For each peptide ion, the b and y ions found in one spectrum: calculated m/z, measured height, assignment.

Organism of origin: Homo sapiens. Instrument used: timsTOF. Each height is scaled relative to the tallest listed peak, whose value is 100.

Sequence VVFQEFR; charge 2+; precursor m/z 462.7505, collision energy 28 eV
322.187 8 y(2)
346.213 2 b(3)
451.230 23 y(3)
474.271 1 b(4)
579.289 19 y(4)
603.314 3 b(5)
726.357 100 y(5)
825.425 17 y(6)

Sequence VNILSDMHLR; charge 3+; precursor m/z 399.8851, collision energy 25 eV
288.203 33 y(2)
327.203 35 b(3)
379.684 100 y(6)++
425.262 35 y(3)
436.226 56 y(7)++
492.768 54 y(8)++
549.790 31 y(9)++
556.302 47 y(4)
671.329 27 y(5)
758.361 34 y(6)
871.445 71 y(7)
984.530 11 y(8)

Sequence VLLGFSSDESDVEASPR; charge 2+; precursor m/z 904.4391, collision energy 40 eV
213.160 55 b(2)
272.172 28 y(2)
326.244 42 b(3)
359.204 33 y(3)
383.265 83 b(4)
430.241 28 y(4)
530.334 43 b(5)
559.283 35 y(5)
617.366 36 b(6)
658.352 49 y(6)
704.398 81 b(7)
773.379 100 y(7)
819.425 39 b(8)
860.411 45 y(8)
948.467 48 b(9)
989.453 59 y(9)
1104.480 69 y(10)
1150.526 61 b(11)
1191.512 34 y(11)
1249.595 46 b(12)
1278.544 42 y(12)
1425.613 35 y(13)
1482.634 74 y(14)
1536.706 30 b(15)
1595.718 24 y(15)

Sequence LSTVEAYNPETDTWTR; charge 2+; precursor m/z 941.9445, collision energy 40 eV
764.383 72 b(7)
878.425 80 b(8)
1005.464 75 y(8)
1119.506 100 y(9)
1282.570 69 y(10)
1482.650 95 y(12)

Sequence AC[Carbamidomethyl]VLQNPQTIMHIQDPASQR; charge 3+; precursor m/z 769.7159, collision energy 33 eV
232.075 43 b(2)
331.143 76 b(3)
444.228 99 b(4)
461.247 27 y(4)
526.268 58 y(9)++
558.299 40 y(5)
572.286 28 b(5)
648.330 62 y(11)++
673.326 39 y(6)
686.329 56 b(6)
762.883 85 y(13)++
783.382 32 b(7)
801.385 51 y(7)
811.409 53 y(14)++
868.431 83 y(15)++
911.440 43 b(8)
923.951 37 b(16)++
932.460 77 y(16)++
989.002 89 y(17)++
1038.536 100 y(18)++
1051.528 35 y(9)
1125.572 36 b(10)
1182.568 27 y(10)